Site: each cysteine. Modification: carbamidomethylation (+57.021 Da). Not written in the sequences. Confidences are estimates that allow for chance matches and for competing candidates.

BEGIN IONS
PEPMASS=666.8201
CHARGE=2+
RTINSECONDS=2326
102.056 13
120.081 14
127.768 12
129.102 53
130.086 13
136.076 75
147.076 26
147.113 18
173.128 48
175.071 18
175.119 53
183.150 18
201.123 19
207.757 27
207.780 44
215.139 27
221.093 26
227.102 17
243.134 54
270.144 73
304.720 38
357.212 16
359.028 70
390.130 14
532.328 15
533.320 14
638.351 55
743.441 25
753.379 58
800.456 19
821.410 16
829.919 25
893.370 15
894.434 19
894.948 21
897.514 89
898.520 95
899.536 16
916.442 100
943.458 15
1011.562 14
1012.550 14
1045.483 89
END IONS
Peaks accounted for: y1+ 147.113, y5+ 638.351, y6+ 753.379, y7+ 916.442, y8+ 1045.483, b2+ 175.071, y1-H2O+ 129.102, y1-NH3+ 130.086, y3-NH3+ 357.212, b3-H2O+ 270.144, a2+ 147.076, imm E 102.056, imm Y 136.076
First choice: SSIEYDTYNLK
Match probability: 0.99
Alternatives: none found
Modified residues: none | Molecular formula: C59H89N13O22 | Theoretical neutral mass: 1331.6245 Da | Matched intensity: 40% | Bonds covered: 6 of 10 | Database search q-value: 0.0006 | Source protein: Dynein axonemal heavy chain 6 (DNAH6, Q9C0G6) | Order taken from the database: T7-L10

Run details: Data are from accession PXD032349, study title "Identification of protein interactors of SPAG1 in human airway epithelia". Species sampled: Homo sapiens. Protease for the digest: trypsin. Acquired on Q Exactive HF with HCD.